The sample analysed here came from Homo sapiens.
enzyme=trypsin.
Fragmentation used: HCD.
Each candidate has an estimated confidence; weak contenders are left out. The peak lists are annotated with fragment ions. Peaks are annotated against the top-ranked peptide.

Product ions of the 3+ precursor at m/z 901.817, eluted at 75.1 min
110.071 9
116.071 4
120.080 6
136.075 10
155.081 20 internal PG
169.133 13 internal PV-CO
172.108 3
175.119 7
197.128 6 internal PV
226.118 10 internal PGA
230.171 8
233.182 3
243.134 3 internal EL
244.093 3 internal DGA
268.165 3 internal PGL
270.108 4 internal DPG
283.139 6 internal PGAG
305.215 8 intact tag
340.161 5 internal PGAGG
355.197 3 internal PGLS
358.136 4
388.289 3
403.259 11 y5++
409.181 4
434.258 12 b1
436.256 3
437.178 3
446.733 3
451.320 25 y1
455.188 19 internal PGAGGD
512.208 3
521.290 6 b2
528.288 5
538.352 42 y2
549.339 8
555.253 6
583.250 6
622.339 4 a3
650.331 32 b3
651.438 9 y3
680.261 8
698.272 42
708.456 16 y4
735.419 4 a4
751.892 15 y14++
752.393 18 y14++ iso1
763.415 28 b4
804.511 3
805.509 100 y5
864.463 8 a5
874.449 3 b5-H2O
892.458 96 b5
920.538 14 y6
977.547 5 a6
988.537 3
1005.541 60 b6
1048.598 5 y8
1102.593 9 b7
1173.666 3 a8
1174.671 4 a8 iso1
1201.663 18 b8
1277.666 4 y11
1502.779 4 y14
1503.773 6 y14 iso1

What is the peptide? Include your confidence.
(+304.21)-ESELELPVPGAGGDGADPGLSK(+304.21) - high, 99%

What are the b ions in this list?
b1, b2, b3, b4, b5, b6, b7 and b8.